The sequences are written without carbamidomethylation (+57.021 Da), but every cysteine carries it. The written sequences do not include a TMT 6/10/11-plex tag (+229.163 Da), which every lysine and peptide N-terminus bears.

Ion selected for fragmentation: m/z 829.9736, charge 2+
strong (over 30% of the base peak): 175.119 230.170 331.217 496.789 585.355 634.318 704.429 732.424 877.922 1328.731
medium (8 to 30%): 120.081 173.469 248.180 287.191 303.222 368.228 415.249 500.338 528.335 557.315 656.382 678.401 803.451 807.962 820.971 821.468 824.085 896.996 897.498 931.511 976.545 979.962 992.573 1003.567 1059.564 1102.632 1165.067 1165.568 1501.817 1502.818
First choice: TPEVFQQLQLAR (99%)
Chemical formula: C72[13C]4H124N19[15N]O21; Precursor error: -1.7 ppm; Protein match: Putative oxysterol-binding protein (CTHT_0014900, G0S1U9); Protein's organism: Chaetomium thermophilum; Measured neutral mass: 1657.933 Da; Stretches of unproven order: P2-E3, L8-A11
Assigned peaks: 120.081 Imm-F, 175.119 y1, 230.170 cleaved tag, 303.222 a1, 331.217 b1, 557.315 b3, 656.382 b4, 803.451 b5, 820.971 precursor-H2O 2+, 821.468 precursor-NH3 2+, 931.511 b6, 1003.567 y8, 1059.564 b7, 1102.632 y9, 1328.731 y11

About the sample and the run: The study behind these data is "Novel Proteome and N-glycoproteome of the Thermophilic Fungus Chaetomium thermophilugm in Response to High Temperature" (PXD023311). Species sampled: Thermochaetoides thermophila. Protease for the digest: trypsin. The instrument was Q Exactive Plus, and the fragmentation method was HCD.